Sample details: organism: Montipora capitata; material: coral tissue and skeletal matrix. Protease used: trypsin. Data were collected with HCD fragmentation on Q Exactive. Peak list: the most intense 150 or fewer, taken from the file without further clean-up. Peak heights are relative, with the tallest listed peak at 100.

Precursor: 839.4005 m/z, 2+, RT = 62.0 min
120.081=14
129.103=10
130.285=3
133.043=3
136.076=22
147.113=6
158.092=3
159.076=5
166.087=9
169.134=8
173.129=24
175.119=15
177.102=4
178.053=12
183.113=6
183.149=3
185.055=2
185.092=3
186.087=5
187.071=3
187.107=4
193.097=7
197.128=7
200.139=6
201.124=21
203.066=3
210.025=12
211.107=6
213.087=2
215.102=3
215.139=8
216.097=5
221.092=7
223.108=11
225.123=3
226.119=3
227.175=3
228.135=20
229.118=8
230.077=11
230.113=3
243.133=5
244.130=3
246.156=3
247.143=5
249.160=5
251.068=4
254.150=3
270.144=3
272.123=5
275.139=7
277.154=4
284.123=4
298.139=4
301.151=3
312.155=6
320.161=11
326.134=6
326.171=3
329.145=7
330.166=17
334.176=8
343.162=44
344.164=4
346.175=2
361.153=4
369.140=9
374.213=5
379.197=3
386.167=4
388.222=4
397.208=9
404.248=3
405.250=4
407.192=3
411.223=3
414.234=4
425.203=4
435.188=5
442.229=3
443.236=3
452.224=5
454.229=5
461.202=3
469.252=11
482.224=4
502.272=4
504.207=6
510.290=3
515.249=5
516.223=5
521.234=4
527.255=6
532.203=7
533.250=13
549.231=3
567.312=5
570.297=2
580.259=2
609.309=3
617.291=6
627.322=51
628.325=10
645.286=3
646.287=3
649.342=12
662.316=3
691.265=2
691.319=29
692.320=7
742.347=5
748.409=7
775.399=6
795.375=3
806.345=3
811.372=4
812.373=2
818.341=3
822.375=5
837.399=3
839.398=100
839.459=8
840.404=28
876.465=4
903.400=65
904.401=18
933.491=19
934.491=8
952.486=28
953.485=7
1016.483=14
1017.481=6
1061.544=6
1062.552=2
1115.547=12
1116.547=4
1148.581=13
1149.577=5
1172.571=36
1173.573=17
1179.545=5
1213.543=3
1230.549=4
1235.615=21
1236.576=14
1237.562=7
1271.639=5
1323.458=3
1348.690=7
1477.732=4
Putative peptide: LNDVGYLPDGTPM[+15.9949]NR (confidence 45%); or INDVGYLPDGTPM[+15.9949]NR (confidence 45%); or LNDVGYLPDGTP[+15.9949]MNR (confidence 10%)
Peaks accounted for for the first candidate: 175.119 y1 +R, 533.250 y4 +PM[+15.9949]N, 691.319 y6 +GT, 806.345 y7 +D, 903.400 y8 +P, 1016.483 y9 +L, 1179.545 y10 +Y, 1236.576 y11 +G, 228.135 b2 +LN, 343.162 b3 +D, 442.229 b4 +V, 662.316 b6 +GY, 775.399 b7 +L, 158.092 y1-NH3, 469.252 y4-CH4SO, 516.223 y4-NH3, 570.297 y5-CH4SO, 627.322 y6-CH4SO, 742.347 y7-CH4SO, 952.486 y9-CH4SO, 1115.547 y10-CH4SO, 1172.571 y11-CH4SO, 1271.639 y12-CH4SO, 211.107 b2-NH3, 326.134 b3-NH3, 425.203 b4-NH3, 482.224 b5-NH3, 645.286 b6-NH3, 200.139 a2, 414.234 a4, 839.398 prec^2, 272.123 int(DVG), 320.161 int(VGY), 326.171 int(LPD), 329.145 int(NDV), 334.176 int(GYL), 386.167 int(NDVG), 435.188 int(DVGY), 136.076 imm. Y, 344.164 b3+i, 628.325 y6-CH4SO+i, 692.320 y6+i, 904.401 y8+i, 953.485 y9-CH4SO+i, 1017.481 y9+i, 1116.547 y10-CH4SO+i, 1173.573 y11-CH4SO+i